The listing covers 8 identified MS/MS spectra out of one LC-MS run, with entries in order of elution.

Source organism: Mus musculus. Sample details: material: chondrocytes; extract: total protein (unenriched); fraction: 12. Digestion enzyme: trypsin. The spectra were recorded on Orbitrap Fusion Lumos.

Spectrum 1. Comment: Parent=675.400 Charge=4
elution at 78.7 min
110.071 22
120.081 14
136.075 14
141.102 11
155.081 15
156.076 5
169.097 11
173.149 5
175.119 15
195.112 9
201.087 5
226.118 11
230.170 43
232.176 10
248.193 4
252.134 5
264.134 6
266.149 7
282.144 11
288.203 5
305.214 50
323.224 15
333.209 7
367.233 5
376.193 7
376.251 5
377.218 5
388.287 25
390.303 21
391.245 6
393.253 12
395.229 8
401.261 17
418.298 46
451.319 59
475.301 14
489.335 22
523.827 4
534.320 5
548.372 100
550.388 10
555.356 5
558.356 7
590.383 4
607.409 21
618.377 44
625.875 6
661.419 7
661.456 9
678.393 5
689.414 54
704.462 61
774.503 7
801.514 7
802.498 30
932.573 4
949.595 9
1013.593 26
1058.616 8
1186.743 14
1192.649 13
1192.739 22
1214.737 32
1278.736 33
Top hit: [+304.2071]-M[+15.9949]EK[+304.2071]PPAPPSLPAGPPGVK[+304.2071]
Est. probability: 90%
PTMs: a TMTpro tag on the N-terminus, oxidation on M1, a TMTpro tag on K3 and a TMTpro tag on K18
Monoisotopic mass: 2697.5709 Da
Explained intensity: 34%
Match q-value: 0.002
Order not fixed by the main ion series: M1-K3, P4-A6, P7-G13
Fragment ions:
110.071 22 [?]
120.081 14 [?]
136.075 14 [?]
141.102 11 [?]
155.081 15 [?]
156.076 5 [?]
169.097 11 [?]
173.149 5 [?]
175.119 15 [?]
195.112 9 [?]
201.087 5 [?]
226.118 11 [internal-PAG]
230.170 43 [?]
232.176 10 [?]
248.193 4 [?]
252.134 5 [internal-GPP]
264.134 6 [internal-PPS-H2O]
266.149 7 [internal-PPA]
282.144 11 [internal-PPS]
288.203 5 [?]
305.214 50 [cleaved tag]
323.224 15 [?]
333.209 7 [?]
367.233 5 [?]
376.193 7 [?]
376.251 5 [?]
377.218 5 [?]
388.287 25 [?]
390.303 21 [?]
391.245 6 [?]
393.253 12 [?]
395.229 8 [internal-PPSL]
401.261 17 [y5++]
418.298 46 [?]
451.319 59 [y1+]
475.301 14 [?]
489.335 22 [?]
523.827 4 [?]
534.320 5 [?]
548.372 100 [?]
550.388 10 [y2+]
555.356 5 [?]
558.356 7 [?]
590.383 4 [y3-NH3+]
607.409 21 [y3+]
618.377 44 [?]
625.875 6 [?]
661.419 7 [?]
661.456 9 [?]
678.393 5 [?]
689.414 54 [?]
704.462 61 [y4+]
774.503 7 [?]
801.514 7 [y5+]
802.498 30 [?]
932.573 4 [?]
949.595 9 [b3-CH4SO+]
1013.593 26 [b3+]
1058.616 8 [?]
1186.743 14 [?]
1192.649 13 [?]
1192.739 22 [?]
1214.737 32 [b6-CH4SO+]
1278.736 33 [b6+]

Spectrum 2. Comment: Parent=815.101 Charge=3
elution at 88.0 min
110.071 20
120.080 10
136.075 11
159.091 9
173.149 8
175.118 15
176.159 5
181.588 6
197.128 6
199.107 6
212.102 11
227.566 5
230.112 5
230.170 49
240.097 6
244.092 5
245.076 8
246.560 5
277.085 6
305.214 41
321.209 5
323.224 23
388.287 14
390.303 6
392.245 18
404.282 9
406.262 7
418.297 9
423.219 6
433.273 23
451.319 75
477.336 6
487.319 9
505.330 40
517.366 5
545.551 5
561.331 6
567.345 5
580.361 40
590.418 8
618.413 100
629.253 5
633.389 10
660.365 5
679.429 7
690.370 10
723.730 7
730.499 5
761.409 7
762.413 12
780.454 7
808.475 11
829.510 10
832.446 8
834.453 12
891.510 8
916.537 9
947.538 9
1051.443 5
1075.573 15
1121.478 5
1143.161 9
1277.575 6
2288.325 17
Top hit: [+304.2071]-SLLPNSSQDELM[+15.9949]EVEK[+304.2071]
Est. probability: 99%
PTMs: a TMTpro tag on the N-terminus, oxidation on M12 and a TMTpro tag on K16
Monoisotopic mass: 2442.2809 Da
Explained intensity: 45%
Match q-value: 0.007
Order not fixed by the main ion series: P4-N5, S7-M12
Fragment ions:
110.071 20 [?]
120.080 10 [?]
136.075 11 [?]
159.091 9 [?]
173.149 8 [?]
175.118 15 [?]
176.159 5 [?]
181.588 6 [?]
197.128 6 [?]
199.107 6 [?]
212.102 11 [?]
227.566 5 [?]
230.112 5 [?]
230.170 49 [?]
240.097 6 [?]
244.092 5 [?]
245.076 8 [?]
246.560 5 [?]
277.085 6 [?]
305.214 41 [cleaved tag]
321.209 5 [?]
323.224 23 [?]
388.287 14 [?]
390.303 6 [?]
392.245 18 [b1+]
404.282 9 [?]
406.262 7 [?]
418.297 9 [?]
423.219 6 [?]
433.273 23 [?]
451.319 75 [y1+]
477.336 6 [a2+]
487.319 9 [b2-H2O+]
505.330 40 [b2+]
517.366 5 [?]
545.551 5 [?]
561.331 6 [?]
567.345 5 [?]
580.361 40 [y2+]
590.418 8 [a3+]
618.413 100 [b3+]
629.253 5 [internal-PNSSQD]
633.389 10 [?]
660.365 5 [?]
679.429 7 [y3+]
690.370 10 [?]
723.730 7 [?]
730.499 5 [?]
761.409 7 [?]
762.413 12 [?]
780.454 7 [?]
808.475 11 [y4+]
829.510 10 [b5+]
832.446 8 [?]
834.453 12 [?]
891.510 8 [y5-CH4SO+]
916.537 9 [b6+]
947.538 9 [?]
1051.443 5 [?]
1075.573 15 [?]
1121.478 5 [?]
1143.161 9 [?]
1277.575 6 [?]
2288.325 17 [?]

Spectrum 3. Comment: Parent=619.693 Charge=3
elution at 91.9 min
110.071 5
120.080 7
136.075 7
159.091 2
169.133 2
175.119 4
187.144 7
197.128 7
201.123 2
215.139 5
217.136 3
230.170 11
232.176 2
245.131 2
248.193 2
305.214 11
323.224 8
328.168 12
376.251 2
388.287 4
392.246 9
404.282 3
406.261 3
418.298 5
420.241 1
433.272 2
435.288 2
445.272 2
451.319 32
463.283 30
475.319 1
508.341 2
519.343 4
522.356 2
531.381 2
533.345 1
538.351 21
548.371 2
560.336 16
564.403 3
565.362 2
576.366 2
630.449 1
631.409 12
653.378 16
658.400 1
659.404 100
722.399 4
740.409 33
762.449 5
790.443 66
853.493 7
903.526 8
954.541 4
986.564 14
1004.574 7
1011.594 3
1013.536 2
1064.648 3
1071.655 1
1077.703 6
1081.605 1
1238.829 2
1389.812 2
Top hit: [+304.2071]-SAPVMLTLSDSK[+304.2071]
Est. probability: 99%
PTMs: a TMTpro tag on the N-terminus and a TMTpro tag on K12
Monoisotopic mass: 1856.0574 Da
Explained intensity: 79%
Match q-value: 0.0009
Order not fixed by the main ion series: none
Fragment ions:
110.071 5 [?]
120.080 7 [?]
136.075 7 [?]
159.091 2 [?]
169.133 2 [internal-PV-CO]
175.119 4 [?]
187.144 7 [internal-LT-CO]
197.128 7 [internal-PV]
201.123 2 [internal-LS]
215.139 5 [internal-LT]
217.136 3 [internal-ML-CO]
230.170 11 [?]
232.176 2 [?]
245.131 2 [internal-ML]
248.193 2 [?]
305.214 11 [cleaved tag]
323.224 8 [?]
328.168 12 [internal-PVM]
376.251 2 [?]
388.287 4 [?]
392.246 9 [b1+]
404.282 3 [?]
406.261 3 [?]
418.298 5 [?]
420.241 1 [?]
433.272 2 [?]
435.288 2 [a2+]
445.272 2 [b2-H2O+]
451.319 32 [y1+]
463.283 30 [b2+]
475.319 1 [?]
508.341 2 [?]
519.343 4 [?]
522.356 2 [?]
531.381 2 [?]
533.345 1 [?]
538.351 21 [y2+]
548.371 2 [?]
560.336 16 [b3+]
564.403 3 [?]
565.362 2 [?]
576.366 2 [?]
630.449 1 [?]
631.409 12 [a4+]
653.378 16 [y3+]
658.400 1 [?]
659.404 100 [b4+]
722.399 4 [y4-H2O+]
740.409 33 [y4+]
762.449 5 [a5+]
790.443 66 [b5+]
853.493 7 [y5+]
903.526 8 [b6+]
954.541 4 [y6+]
986.564 14 [b7-H2O+]
1004.574 7 [b7+]
1011.594 3 [?]
1013.536 2 [?]
1064.648 3 [?]
1071.655 1 [?]
1077.703 6 [?]
1081.605 1 [?]
1238.829 2 [?]
1389.812 2 [?]

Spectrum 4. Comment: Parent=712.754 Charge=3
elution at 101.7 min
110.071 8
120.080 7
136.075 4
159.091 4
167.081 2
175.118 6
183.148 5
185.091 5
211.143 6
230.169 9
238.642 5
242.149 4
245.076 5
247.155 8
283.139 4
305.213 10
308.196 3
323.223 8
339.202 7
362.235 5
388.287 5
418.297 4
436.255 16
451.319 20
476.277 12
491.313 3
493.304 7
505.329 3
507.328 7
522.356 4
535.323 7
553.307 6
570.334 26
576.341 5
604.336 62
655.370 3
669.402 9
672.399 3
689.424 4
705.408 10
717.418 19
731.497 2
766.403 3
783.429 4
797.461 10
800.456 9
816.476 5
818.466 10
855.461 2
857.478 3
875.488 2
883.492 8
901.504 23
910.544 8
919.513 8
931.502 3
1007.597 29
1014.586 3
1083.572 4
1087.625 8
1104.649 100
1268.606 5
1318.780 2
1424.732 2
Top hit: [+304.2071]-GNQLTTLPPLQVPGQLR
Est. probability: 99%
PTMs: a TMTpro tag on the N-terminus
Monoisotopic mass: 2135.2387 Da
Explained intensity: 70%
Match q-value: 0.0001
Order not fixed by the main ion series: P13-L16
Fragment ions:
110.071 8 [?]
120.080 7 [?]
136.075 4 [?]
159.091 4 [?]
167.081 2 [?]
175.118 6 [y1+]
183.148 5 [internal-LP-CO]
185.091 5 [?]
211.143 6 [internal-LP]
230.169 9 [?]
238.642 5 [?]
242.149 4 [internal-QL]
245.076 5 [?]
247.155 8 [?]
283.139 4 [internal-PGQ]
305.213 10 [cleaved tag]
308.196 3 [internal-LPP]
323.223 8 [?]
339.202 7 [internal-PLQ]
362.235 5 [b1+]
388.287 5 [?]
418.297 4 [?]
436.255 16 [internal-PPLQ]
451.319 20 [?]
476.277 12 [b2+]
491.313 3 [?]
493.304 7 [?]
505.329 3 [?]
507.328 7 [?]
522.356 4 [?]
535.323 7 [internal-PPLQV]
553.307 6 [y5-NH3+]
570.334 26 [y5+]
576.341 5 [a3+]
604.336 62 [b3+]
655.370 3 [?]
669.402 9 [y6+]
672.399 3 [?]
689.424 4 [a4+]
705.408 10 [?]
717.418 19 [b4+]
731.497 2 [?]
766.403 3 [?]
783.429 4 [?]
797.461 10 [y7+]
800.456 9 [b5-H2O+]
816.476 5 [?]
818.466 10 [b5+]
855.461 2 [?]
857.478 3 [?]
875.488 2 [?]
883.492 8 [?]
901.504 23 [b6-H2O+]
910.544 8 [y8+]
919.513 8 [b6+]
931.502 3 [?]
1007.597 29 [y9+]
1014.586 3 [b7-H2O+]
1083.572 4 [?]
1087.625 8 [y10-NH3+]
1104.649 100 [y10+]
1268.606 5 [?]
1318.780 2 [y12+]
1424.732 2 [?]

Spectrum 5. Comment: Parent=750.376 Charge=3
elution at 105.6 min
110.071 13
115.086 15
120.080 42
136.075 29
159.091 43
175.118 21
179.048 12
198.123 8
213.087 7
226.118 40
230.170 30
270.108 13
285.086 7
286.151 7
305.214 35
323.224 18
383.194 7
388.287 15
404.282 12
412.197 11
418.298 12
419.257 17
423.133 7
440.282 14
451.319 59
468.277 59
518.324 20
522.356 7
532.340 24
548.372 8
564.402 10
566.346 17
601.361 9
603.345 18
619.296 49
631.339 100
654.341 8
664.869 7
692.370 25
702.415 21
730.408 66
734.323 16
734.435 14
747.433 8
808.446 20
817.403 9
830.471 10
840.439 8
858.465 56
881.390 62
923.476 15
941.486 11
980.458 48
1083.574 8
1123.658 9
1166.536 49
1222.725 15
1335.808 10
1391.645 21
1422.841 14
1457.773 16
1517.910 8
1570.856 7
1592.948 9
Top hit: [+304.2071]-YYVQPQWVFDC[+57.0215]VNAR
Est. probability: 99%
PTMs: a TMTpro tag on the N-terminus and carbamidomethylation on C11
Monoisotopic mass: 2248.1060 Da
Explained intensity: 61%
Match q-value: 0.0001
Order not fixed by the main ion series: P5-Q6, C11-A14
Fragment ions:
110.071 13 [?]
115.086 15 [?]
120.080 42 [imm(F)]
136.075 29 [imm(Y)]
159.091 43 [imm(W)]
175.118 21 [y1+]
179.048 12 [?]
198.123 8 [internal-QP-CO]
213.087 7 [?]
226.118 40 [internal-QP]
230.170 30 [?]
270.108 13 [?]
285.086 7 [?]
286.151 7 [internal-WV]
305.214 35 [cleaved tag]
323.224 18 [?]
383.194 7 [?]
388.287 15 [?]
404.282 12 [?]
412.197 11 [internal-PQW]
418.298 12 [?]
419.257 17 [?]
423.133 7 [internal-FDC[+57.0215]]
440.282 14 [a1+]
451.319 59 [?]
468.277 59 [b1+]
518.324 20 [?]
522.356 7 [?]
532.340 24 [?]
548.372 8 [?]
564.402 10 [?]
566.346 17 [?]
601.361 9 [?]
603.345 18 [a2+]
619.296 49 [y5+]
631.339 100 [b2+]
654.341 8 [?]
664.869 7 [?]
692.370 25 [?]
702.415 21 [a3+]
730.408 66 [b3+]
734.323 16 [y6+]
734.435 14 [?]
747.433 8 [?]
808.446 20 [?]
817.403 9 [?]
830.471 10 [a4+]
840.439 8 [?]
858.465 56 [b4+]
881.390 62 [y7+]
923.476 15 [?]
941.486 11 [?]
980.458 48 [y8+]
1083.574 8 [b6+]
1123.658 9 [?]
1166.536 49 [y9+]
1222.725 15 [?]
1335.808 10 [?]
1391.645 21 [y11+]
1422.841 14 [?]
1457.773 16 [?]
1517.910 8 [?]
1570.856 7 [?]
1592.948 9 [?]

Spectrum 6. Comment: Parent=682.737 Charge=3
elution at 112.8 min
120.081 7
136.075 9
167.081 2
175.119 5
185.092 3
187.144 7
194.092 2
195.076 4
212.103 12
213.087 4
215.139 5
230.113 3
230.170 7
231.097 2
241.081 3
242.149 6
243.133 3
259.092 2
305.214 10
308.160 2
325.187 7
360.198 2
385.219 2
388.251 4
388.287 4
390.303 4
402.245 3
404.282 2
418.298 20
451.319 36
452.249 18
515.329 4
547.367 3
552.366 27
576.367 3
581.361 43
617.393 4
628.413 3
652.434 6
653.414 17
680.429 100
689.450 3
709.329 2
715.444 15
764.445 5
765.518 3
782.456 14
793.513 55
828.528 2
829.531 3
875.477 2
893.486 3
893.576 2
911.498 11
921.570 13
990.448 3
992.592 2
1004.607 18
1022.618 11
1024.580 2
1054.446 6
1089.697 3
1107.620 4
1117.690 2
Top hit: [+304.2071]-LYVIQTLEETTK[+304.2071]
Est. probability: 99%
PTMs: a TMTpro tag on the N-terminus and a TMTpro tag on K12
Monoisotopic mass: 2045.1906 Da
Explained intensity: 77%
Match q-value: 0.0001
Order not fixed by the main ion series: none
Fragment ions:
120.081 7 [?]
136.075 9 [imm(Y)]
167.081 2 [?]
175.119 5 [?]
185.092 3 [?]
187.144 7 [internal-TL-CO]
194.092 2 [?]
195.076 4 [?]
212.103 12 [internal-QT-H2O]
213.087 4 [internal-ET-H2O]
215.139 5 [internal-TL]
230.113 3 [internal-QT]
230.170 7 [?]
231.097 2 [internal-ET]
241.081 3 [internal-EE-H2O]
242.149 6 [internal-IQ]
243.133 3 [internal-LE]
259.092 2 [internal-EE]
305.214 10 [cleaved tag]
308.160 2 [?]
325.187 7 [?]
360.198 2 [?]
385.219 2 [?]
388.251 4 [?]
388.287 4 [?]
390.303 4 [a1+]
402.245 3 [?]
404.282 2 [?]
418.298 20 [b1+]
451.319 36 [y1+]
452.249 18 [?]
515.329 4 [?]
547.367 3 [?]
552.366 27 [y2+]
576.367 3 [?]
581.361 43 [b2+]
617.393 4 [?]
628.413 3 [?]
652.434 6 [a3+]
653.414 17 [y3+]
680.429 100 [b3+]
689.450 3 [?]
709.329 2 [?]
715.444 15 [?]
764.445 5 [y4-H2O+]
765.518 3 [a4+]
782.456 14 [y4+]
793.513 55 [b4+]
828.528 2 [?]
829.531 3 [?]
875.477 2 [?]
893.486 3 [y5-H2O+]
893.576 2 [a5+]
911.498 11 [y5+]
921.570 13 [b5+]
990.448 3 [?]
992.592 2 [?]
1004.607 18 [b6-H2O+]
1022.618 11 [b6+]
1024.580 2 [y6+]
1054.446 6 [?]
1089.697 3 [?]
1107.620 4 [y7-H2O+]
1117.690 2 [b7-H2O+]

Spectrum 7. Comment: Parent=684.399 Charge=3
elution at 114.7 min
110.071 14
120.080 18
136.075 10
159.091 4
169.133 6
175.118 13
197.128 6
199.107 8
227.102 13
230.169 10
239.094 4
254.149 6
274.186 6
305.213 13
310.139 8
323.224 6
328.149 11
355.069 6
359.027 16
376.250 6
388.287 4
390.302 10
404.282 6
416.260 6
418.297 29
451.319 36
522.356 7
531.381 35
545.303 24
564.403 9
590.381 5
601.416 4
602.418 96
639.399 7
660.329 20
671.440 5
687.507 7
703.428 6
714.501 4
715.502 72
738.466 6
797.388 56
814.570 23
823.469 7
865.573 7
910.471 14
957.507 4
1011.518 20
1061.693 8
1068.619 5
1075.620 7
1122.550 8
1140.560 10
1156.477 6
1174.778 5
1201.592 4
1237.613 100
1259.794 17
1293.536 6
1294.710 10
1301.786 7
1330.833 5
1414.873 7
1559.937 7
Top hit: [+304.2071]-ILALVPETIHDELQR
Est. probability: 99%
PTMs: a TMTpro tag on the N-terminus
Monoisotopic mass: 2050.1747 Da
Explained intensity: 67%
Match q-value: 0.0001
Order not fixed by the main ion series: L13-Q14
Fragment ions:
110.071 14 [imm(H)]
120.080 18 [?]
136.075 10 [?]
159.091 4 [?]
169.133 6 [internal-VP-CO]
175.118 13 [y1+]
197.128 6 [internal-VP]
199.107 8 [internal-PE-CO]
227.102 13 [internal-PE]
230.169 10 [?]
239.094 4 [?]
254.149 6 [?]
274.186 6 [?]
305.213 13 [cleaved tag]
310.139 8 [internal-PET-H2O]
323.224 6 [?]
328.149 11 [internal-PET]
355.069 6 [?]
359.027 16 [?]
376.250 6 [?]
388.287 4 [?]
390.302 10 [a1+]
404.282 6 [?]
416.260 6 [y3+]
418.297 29 [b1+]
451.319 36 [?]
522.356 7 [?]
531.381 35 [b2+]
545.303 24 [y4+]
564.403 9 [?]
590.381 5 [?]
601.416 4 [?]
602.418 96 [b3+]
639.399 7 [?]
660.329 20 [y5+]
671.440 5 [?]
687.507 7 [a4+]
703.428 6 [?]
714.501 4 [?]
715.502 72 [b4+]
738.466 6 [?]
797.388 56 [y6+]
814.570 23 [b5+]
823.469 7 [?]
865.573 7 [?]
910.471 14 [y7+]
957.507 4 [?]
1011.518 20 [y8+]
1061.693 8 [?]
1068.619 5 [?]
1075.620 7 [?]
1122.550 8 [y9-H2O+]
1140.560 10 [y9+]
1156.477 6 [?]
1174.778 5 [?]
1201.592 4 [?]
1237.613 100 [y10+]
1259.794 17 [?]
1293.536 6 [?]
1294.710 10 [?]
1301.786 7 [?]
1330.833 5 [?]
1414.873 7 [?]
1559.937 7 [?]

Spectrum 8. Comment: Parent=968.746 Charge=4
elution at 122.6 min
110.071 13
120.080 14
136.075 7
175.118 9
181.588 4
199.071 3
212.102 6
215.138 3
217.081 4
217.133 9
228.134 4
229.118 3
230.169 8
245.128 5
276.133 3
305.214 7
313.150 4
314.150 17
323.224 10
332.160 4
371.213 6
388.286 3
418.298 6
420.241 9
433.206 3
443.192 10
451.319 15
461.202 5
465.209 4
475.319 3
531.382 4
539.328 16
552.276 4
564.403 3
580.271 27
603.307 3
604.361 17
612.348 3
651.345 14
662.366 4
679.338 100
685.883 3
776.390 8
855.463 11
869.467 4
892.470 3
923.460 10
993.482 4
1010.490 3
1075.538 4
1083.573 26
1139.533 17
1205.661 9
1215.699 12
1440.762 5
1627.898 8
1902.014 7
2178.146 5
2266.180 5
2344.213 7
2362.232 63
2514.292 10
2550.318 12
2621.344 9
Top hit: [+304.2071]-DC[+57.0215]VPFSELASTPSGAFFQGISFPEISTRPPLGR
Est. probability: 90%
PTMs: a TMTpro tag on the N-terminus and carbamidomethylation on C2
Monoisotopic mass: 3870.9576 Da
Explained intensity: 50%
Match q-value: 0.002
Order not fixed by the main ion series: L8-F16, F17-R28, P29-G32
Fragment ions:
110.071 13 [?]
120.080 14 [imm(F)]
136.075 7 [?]
175.118 9 [y1+]
181.588 4 [?]
199.071 3 [internal-SE-H2O]
212.102 6 [?]
215.138 3 [?]
217.081 4 [internal-SE]
217.133 9 [internal-PF-CO]
228.134 4 [?]
229.118 3 [?]
230.169 8 [?]
245.128 5 [internal-PF]
276.133 3 [internal-FQ]
305.214 7 [cleaved tag]
313.150 4 [internal-PSGA]
314.150 17 [internal-PFS-H2O]
323.224 10 [?]
332.160 4 [internal-PFS]
371.213 6 [?]
388.286 3 [?]
418.298 6 [?]
420.241 9 [b1+]
433.206 3 [?]
443.192 10 [?]
451.319 15 [?]
461.202 5 [internal-PFSE]
465.209 4 [?]
475.319 3 [?]
531.382 4 [?]
539.328 16 [y5+]
552.276 4 [a2+]
564.403 3 [?]
580.271 27 [b2+]
603.307 3 [?]
604.361 17 [?]
612.348 3 [?]
651.345 14 [a3+]
662.366 4 [?]
679.338 100 [b3+]
685.883 3 [?]
776.390 8 [b4+]
855.463 11 [?]
869.467 4 [y16-NH3++]
892.470 3 [?]
923.460 10 [b5+]
993.482 4 [?]
1010.490 3 [b6+]
1075.538 4 [?]
1083.573 26 [?]
1139.533 17 [b7+]
1205.661 9 [y11-NH3+]
1215.699 12 [?]
1440.762 5 [?]
1627.898 8 [?]
1902.014 7 [y17+]
2178.146 5 [?]
2266.180 5 [?]
2344.213 7 [y22-NH3+]
2362.232 63 [?]
2514.292 10 [?]
2550.318 12 [?]
2621.344 9 [?]